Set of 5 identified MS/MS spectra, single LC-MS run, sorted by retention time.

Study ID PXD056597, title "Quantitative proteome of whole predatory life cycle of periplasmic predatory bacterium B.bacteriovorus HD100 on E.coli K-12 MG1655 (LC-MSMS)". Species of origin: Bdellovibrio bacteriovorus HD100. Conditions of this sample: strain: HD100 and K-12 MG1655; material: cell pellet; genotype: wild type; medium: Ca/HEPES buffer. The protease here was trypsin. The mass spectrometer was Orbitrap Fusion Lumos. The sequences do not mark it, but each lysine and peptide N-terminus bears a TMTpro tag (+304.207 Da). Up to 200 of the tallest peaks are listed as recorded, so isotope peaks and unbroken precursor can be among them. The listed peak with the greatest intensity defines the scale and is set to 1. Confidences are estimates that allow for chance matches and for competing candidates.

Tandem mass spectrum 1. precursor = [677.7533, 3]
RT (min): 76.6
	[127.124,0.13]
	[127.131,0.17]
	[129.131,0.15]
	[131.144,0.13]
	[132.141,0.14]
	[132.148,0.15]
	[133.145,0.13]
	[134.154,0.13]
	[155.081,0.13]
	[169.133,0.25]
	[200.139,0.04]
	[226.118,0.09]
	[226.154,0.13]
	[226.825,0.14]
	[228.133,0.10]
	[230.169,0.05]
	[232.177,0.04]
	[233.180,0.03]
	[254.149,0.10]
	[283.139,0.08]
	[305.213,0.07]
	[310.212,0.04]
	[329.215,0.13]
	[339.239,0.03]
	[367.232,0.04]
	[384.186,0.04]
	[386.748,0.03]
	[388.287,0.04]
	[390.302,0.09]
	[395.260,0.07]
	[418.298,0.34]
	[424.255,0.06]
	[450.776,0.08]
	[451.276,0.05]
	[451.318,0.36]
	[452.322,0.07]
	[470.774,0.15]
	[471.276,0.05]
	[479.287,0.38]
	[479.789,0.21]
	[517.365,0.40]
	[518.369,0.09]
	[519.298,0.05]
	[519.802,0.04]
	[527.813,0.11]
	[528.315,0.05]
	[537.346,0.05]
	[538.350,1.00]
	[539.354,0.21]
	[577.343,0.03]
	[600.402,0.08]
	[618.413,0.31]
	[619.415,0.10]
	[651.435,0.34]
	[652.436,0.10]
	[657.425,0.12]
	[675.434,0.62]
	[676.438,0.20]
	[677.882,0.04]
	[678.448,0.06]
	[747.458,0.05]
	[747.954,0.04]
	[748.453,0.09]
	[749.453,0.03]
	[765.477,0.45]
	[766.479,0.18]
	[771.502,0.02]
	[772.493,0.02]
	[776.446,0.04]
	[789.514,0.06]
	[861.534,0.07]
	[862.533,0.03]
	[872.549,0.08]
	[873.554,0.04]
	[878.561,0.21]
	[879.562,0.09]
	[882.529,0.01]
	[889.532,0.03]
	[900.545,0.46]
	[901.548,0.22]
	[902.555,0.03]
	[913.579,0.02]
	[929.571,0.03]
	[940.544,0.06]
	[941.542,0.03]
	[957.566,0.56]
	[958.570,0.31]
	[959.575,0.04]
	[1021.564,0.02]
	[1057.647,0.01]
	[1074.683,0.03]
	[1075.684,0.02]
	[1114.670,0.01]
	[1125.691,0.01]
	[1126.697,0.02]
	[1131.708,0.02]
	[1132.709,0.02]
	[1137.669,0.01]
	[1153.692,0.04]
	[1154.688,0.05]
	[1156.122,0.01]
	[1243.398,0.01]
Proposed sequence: IVTGPQGPVLNLSK, 0.99
Error: -0.2 ppm
Bond coverage: 12 of 13
Taxon: Bdellovibrio bacteriovorus
Order not shown by the fragments: P8-V9
Ion assignments: y1 (451.318); y2 (538.350); y3 (651.435); y4 (765.477); y5 (878.561); y7 (1074.683); y8 (1131.708); b1 (418.298); b2 (517.365); b3 (618.413); b4 (675.434); b5 (772.493); b6 (900.545); b7 (957.566); b9 (1153.692); y4-NH3 (748.453); y5-NH3 (861.534); y7-NH3 (1057.647); y8-NH3 (1114.670); b3-H2O (600.402); b4-H2O (657.425); b6-H2O (882.529); b7-NH3 (940.544); a1 (390.302); a6 (872.549); a7 (929.571); a9 (1125.691); internal-GP (155.081); internal-LN-CO (200.139); internal-PQ (226.118); internal-LN (228.133); internal-GPV (254.149); internal-GPQ (283.139); internal-PVL (310.212); internal-GPVL (367.232); internal-TGPQ (384.186); internal-PVLN (424.255); tag ion (305.213); reporter (127.124); reporter (127.131); reporter (129.131); reporter (131.144); reporter (132.141); reporter (132.148); reporter (133.145); reporter (134.154); y1 13C (452.322); b2 13C (518.369); y2 13C (539.354); b3 13C (619.415); y3 13C (652.436); b4 13C (676.438); y4-NH3 13C (749.453); y4 13C (766.479); y5-NH3 13C (862.533); a6 13C (873.554); y5 13C (879.562); b6 13C (901.548); b6 13C2 (902.555); b7-NH3 13C (941.542); b7 13C (958.570); b7 13C2 (959.575); y7 13C (1075.684); y8 13C (1132.709); b9 13C (1154.688)

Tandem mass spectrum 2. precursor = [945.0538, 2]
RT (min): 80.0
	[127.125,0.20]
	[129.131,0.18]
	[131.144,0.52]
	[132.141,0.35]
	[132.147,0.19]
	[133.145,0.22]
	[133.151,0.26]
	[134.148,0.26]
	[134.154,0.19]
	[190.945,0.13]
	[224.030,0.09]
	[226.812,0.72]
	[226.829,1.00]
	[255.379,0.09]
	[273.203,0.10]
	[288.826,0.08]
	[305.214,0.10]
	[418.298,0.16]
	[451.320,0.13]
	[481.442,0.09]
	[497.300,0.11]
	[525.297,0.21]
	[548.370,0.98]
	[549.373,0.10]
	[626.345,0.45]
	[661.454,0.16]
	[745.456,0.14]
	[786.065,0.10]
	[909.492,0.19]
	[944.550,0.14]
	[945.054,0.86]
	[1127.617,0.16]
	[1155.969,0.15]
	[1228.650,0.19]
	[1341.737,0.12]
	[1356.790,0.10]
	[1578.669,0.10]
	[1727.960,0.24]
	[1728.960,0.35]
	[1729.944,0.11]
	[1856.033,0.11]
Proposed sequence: GYTPSVFATLPK, 0.99
Error: -1.3 ppm
Bond coverage: 7 of 11
Taxon: Bdellovibrio bacteriovorus
Order not shown by the fragments: G1-Y2, P4-V6, F7-A8
Ion assignments: y1 (451.320); y2 (548.370); y3 (661.454); b2 (525.297); b3 (626.345); b6 (909.492); b8 (1127.617); b9 (1228.650); b10 (1341.737); a2 (497.300); parent++ (945.054); tag ion (305.214); reporter (127.125); reporter (129.131); reporter (131.144); reporter (132.141); reporter (132.147); reporter (133.145); reporter (133.151); reporter (134.148); reporter (134.154); y2 13C (549.373)

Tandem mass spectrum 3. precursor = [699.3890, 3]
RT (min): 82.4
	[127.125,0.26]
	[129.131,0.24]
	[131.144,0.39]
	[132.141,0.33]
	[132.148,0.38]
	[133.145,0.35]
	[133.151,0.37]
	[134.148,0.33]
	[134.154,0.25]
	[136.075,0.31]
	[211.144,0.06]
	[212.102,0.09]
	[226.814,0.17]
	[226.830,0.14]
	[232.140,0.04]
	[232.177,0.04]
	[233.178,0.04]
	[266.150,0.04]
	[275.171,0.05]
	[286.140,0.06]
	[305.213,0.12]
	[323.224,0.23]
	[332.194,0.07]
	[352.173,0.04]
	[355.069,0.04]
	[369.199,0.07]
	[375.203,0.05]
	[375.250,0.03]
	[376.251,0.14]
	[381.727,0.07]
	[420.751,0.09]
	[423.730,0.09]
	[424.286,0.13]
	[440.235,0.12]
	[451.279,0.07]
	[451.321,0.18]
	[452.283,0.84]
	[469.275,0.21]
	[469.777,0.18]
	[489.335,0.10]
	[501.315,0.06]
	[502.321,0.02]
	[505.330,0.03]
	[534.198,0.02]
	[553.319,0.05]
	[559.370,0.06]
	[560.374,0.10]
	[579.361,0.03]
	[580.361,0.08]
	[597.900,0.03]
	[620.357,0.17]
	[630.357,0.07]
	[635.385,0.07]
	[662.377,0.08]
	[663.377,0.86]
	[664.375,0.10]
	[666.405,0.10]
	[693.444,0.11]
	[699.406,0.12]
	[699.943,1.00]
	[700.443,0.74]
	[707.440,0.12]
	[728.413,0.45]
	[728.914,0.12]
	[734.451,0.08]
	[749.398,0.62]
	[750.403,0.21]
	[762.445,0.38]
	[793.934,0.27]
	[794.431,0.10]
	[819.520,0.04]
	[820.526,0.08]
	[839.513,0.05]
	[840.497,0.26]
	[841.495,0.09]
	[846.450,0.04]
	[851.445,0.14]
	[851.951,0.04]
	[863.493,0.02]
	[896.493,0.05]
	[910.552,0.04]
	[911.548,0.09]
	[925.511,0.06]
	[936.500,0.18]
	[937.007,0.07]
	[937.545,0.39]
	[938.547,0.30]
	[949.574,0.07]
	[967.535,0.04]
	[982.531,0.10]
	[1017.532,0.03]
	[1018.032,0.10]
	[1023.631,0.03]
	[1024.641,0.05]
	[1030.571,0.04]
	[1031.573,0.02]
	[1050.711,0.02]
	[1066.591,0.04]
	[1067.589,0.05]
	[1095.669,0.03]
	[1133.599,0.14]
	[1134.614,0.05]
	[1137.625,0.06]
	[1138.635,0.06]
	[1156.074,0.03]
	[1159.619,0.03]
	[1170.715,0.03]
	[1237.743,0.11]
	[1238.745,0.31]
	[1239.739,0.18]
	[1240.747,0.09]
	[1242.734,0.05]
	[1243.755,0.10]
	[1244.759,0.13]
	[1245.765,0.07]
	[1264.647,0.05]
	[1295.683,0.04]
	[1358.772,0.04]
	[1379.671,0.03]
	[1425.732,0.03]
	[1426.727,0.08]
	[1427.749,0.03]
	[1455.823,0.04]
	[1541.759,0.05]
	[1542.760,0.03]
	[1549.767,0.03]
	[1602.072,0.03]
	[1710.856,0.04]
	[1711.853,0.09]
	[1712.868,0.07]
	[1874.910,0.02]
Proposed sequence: LSDEPLAEPPLELAAAR, 0.99
Error: -1.6 ppm
Bond coverage: 10 of 16
Taxon: Bdellovibrio bacteriovorus
Order not shown by the fragments: L1-S2, P10-L11, L13-R17
Ion assignments: y5 (501.315); y6 (630.357); y8 (840.497); y8++ (420.751); y9 (937.545); y9++ (469.275); y10 (1066.591); y11 (1137.625); b2 (505.330); b3 (620.357); b4 (749.398); b5 (846.450); b7 (1030.571); b8 (1159.619); tag ion (305.213); reporter (127.125); reporter (129.131); reporter (131.144); reporter (132.141); reporter (132.148); reporter (133.145); reporter (133.151); reporter (134.148); reporter (134.154); y9++ 13C (469.777); y5 13C (502.321); b4 13C (750.403); y8 13C (841.495); y9 13C (938.547); b7 13C (1031.573); y10 13C (1067.589); y11 13C (1138.635)

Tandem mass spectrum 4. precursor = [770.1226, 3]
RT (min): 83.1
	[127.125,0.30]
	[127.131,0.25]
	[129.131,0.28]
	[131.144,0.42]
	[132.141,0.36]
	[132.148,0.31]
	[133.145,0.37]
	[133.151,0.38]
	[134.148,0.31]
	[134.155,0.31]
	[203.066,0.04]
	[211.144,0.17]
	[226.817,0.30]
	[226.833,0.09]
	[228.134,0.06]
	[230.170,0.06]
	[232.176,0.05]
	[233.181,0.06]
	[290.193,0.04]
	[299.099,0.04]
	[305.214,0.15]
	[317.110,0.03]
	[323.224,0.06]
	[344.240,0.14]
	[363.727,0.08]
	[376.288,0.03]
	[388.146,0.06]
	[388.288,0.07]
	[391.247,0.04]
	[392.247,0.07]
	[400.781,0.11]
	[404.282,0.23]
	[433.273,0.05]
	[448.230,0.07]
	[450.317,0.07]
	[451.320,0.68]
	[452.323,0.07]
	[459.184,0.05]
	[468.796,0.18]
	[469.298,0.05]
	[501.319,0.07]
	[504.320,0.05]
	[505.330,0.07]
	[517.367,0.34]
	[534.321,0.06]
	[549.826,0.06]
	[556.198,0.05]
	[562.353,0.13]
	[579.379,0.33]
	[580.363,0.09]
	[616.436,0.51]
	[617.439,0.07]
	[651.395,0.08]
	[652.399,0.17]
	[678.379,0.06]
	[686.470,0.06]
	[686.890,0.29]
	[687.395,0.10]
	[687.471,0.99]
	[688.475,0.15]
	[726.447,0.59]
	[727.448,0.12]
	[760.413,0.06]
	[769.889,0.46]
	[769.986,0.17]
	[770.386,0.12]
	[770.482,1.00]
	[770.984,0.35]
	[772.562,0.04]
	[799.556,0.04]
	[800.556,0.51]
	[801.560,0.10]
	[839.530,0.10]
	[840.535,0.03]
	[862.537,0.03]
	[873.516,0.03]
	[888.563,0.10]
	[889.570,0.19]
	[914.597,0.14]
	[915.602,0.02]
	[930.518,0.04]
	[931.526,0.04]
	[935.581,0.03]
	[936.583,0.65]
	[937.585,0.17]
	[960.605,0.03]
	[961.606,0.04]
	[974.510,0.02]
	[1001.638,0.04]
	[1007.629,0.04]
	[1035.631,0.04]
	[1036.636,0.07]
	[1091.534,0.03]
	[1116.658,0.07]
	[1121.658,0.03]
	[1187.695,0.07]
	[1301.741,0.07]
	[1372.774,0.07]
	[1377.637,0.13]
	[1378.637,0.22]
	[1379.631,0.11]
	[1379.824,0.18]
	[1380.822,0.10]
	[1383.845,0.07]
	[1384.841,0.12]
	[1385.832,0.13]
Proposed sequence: VIVAINSDANAPIFQK, 0.99
Error: +0.5 ppm
Bond coverage: 15 of 15
Taxon: Bdellovibrio bacteriovorus
Order not shown by the fragments: none
Ion assignments: y1 (451.320); y2 (579.379); y2++ (290.193); y3 (726.447); y3++ (363.727); y4 (839.530); y5 (936.583); y5++ (468.796); y6 (1007.629); y7 (1121.658); b1 (404.282); b2 (517.367); b3 (616.436); b4 (687.471); b5 (800.556); b6 (914.597); b7 (1001.638); b8 (1116.658); b9 (1187.695); b10 (1301.741); b11 (1372.774); y2-NH3 (562.353); a1 (376.288); a5 (772.562); internal-SD (203.066); internal-PI (211.144); internal-IN (228.134); internal-NSD-H2O (299.099); internal-NSD (317.110); internal-NSDA (388.146); tag ion (305.214); reporter (127.125); reporter (127.131); reporter (129.131); reporter (131.144); reporter (132.141); reporter (132.148); reporter (133.145); reporter (133.151); reporter (134.148); reporter (134.155); y1 13C (452.323); y5++ 13C (469.298); b3 13C (617.439); b4 13C (688.475); y3 13C (727.448); b5 13C (801.560); y4 13C (840.535); b6 13C (915.602); y5 13C (937.585)
Likely also present: SIFPLVEK, charge 2, m/z 770.98; its peaks: b2 (505.330); y2 (580.363); b3 (652.399); b5 (862.537); y5 (889.570); b6 (961.606); y6 (1036.636)

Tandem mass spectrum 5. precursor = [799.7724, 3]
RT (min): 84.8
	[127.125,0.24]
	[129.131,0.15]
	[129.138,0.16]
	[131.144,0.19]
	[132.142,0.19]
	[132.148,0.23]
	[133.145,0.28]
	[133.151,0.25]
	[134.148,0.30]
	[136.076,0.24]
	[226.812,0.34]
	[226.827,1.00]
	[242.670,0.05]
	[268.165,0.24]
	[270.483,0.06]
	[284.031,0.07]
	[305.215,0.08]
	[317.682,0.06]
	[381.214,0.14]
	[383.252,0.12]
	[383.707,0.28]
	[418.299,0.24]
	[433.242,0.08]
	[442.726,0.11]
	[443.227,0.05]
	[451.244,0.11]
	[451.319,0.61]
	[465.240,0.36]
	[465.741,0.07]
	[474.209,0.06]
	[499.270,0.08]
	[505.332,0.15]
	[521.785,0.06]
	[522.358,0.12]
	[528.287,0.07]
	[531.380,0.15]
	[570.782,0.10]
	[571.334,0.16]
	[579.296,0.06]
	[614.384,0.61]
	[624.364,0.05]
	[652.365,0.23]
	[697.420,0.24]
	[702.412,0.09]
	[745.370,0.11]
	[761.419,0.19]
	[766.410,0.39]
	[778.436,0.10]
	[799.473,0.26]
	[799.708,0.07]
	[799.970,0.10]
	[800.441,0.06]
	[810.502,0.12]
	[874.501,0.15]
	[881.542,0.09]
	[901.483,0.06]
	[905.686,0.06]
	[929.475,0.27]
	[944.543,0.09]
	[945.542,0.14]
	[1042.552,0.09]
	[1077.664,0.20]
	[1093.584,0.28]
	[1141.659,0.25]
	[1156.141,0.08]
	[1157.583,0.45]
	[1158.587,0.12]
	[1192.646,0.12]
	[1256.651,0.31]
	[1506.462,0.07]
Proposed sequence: ISM[+15.9949]NYLDVPVALM[+15.9949]YK, 0.99
Error: -1.1 ppm
Bond coverage: 13 of 14
Taxon: Bdellovibrio bacteriovorus
Order not shown by the fragments: P9-V10
Ion assignments: y1 (451.319); y2 (614.384); y3 (761.419); y3++ (381.214); y4 (874.501); y5 (945.542); y7 (1141.659); y7++ (571.334); b1 (418.299); b2 (505.332); b3 (652.365); b4 (766.410); b5 (929.475); b6 (1042.552); b7 (1157.583); b8 (1256.651); y3-CH4SO (697.420); y4-CH4SO (810.502); y5-CH4SO (881.542); y7-CH4SO (1077.664); b4-CH4SO (702.412); b7-CH4SO (1093.584); b8-CH4SO (1192.646); a3 (624.364); a5 (901.483); parent-CH4SO+++ (778.436); internal-PVA (268.165); internal-PVALM[+15.9949] (528.287); imm Y (136.076); tag ion (305.215); reporter (127.125); reporter (129.131); reporter (129.138); reporter (131.144); reporter (132.142); reporter (132.148); reporter (133.145); reporter (133.151); reporter (134.148); b7 13C (1158.587)